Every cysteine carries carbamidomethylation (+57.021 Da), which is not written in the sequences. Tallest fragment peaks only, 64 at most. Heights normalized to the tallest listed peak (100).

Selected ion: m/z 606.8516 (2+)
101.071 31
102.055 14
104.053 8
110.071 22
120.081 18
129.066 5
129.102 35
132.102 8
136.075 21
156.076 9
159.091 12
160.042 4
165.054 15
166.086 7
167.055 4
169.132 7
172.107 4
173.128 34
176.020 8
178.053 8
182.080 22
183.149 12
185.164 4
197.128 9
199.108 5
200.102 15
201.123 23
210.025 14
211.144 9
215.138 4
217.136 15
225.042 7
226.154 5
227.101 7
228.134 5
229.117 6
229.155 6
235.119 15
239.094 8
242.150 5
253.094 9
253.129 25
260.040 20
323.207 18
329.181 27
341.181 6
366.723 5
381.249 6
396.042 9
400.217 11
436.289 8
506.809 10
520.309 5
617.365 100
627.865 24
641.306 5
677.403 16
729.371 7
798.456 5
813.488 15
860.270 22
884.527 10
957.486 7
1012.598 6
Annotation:
182.080,y1
520.309,y4
617.365,y5
813.488,y7
884.527,y8
1012.598,y9
201.123,b2
329.181,b3
400.217,b4
173.128,a2
323.207,int(PPK)
436.289,int(PPKI)
101.071,Imm-Q
136.075,Imm-Y
Suggested sequence: SLQAPVPPKIY
Match confidence: 99%
Modifications: none
Elemental formula: C58H93N13O15
Monoisotopic mass: 1211.6914 Da
Explained intensity: 39%
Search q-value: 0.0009
Protein match: Cytosolic endo-beta-N-acetylglucosaminidase (ENGASE, Q8NFI3)
Position in protein: 484-494
Observed mass: 1211.689 Da
Stretches of unproven order: S1-L2, P5-V6, P8-I10

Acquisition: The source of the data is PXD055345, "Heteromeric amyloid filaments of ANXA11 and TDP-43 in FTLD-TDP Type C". Species: Homo sapiens. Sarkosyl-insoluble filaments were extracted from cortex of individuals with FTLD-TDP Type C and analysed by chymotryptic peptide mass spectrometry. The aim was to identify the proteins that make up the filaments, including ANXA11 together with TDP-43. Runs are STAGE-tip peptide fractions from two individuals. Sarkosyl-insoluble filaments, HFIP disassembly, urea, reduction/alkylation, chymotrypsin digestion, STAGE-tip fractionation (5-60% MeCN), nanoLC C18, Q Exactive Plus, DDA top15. The proteins had been digested by chymotrypsin. MS instrument: Q Exactive Plus | fragmentation: HCD.